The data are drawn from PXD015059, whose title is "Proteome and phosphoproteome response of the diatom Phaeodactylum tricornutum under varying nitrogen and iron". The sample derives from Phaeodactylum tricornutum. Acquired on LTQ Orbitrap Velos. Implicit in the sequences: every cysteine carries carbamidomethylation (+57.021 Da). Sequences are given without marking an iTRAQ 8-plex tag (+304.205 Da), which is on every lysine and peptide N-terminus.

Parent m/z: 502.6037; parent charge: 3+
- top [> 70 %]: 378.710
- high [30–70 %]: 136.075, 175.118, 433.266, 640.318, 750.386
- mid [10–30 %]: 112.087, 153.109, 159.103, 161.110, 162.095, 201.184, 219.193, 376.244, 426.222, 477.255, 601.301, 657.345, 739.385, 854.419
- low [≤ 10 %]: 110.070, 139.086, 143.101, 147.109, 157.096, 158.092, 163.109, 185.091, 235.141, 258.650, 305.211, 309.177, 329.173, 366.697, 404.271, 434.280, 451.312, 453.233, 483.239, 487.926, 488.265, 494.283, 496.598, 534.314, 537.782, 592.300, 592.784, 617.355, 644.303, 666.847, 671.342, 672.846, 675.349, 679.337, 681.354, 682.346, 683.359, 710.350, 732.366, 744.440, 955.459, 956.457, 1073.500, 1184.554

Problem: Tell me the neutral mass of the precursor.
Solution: Using (m/z − 1.00728) × 3, the mass is 1504.789 Da.

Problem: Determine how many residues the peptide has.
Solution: 9 residues long.

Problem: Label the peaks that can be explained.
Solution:
378.710 y5^2
175.118 y1
750.386 b4
433.266 b1
640.318 y4-17
136.075 Y immonium
477.255 y3-17
112.087 R-17 immonium
854.419 y6-17
657.345 y4
739.385 y5-17
494.283 y3
496.598 prec-18^3
617.355 b3-18
305.211 intact tag
534.314 b2
329.173 y4^2
158.092 y1-17
956.457 y7-17 13C
732.366 b4-18
955.459 y7-17
1073.500 y8

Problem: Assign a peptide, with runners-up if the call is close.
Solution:
#1 QTTDVYYRR (high, 99%)

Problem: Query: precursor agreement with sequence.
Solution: The computed m/z is 502.6053; the error is therefore -3.2 ppm.

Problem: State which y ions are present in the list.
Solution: y1, y3, y4, y5 and y8.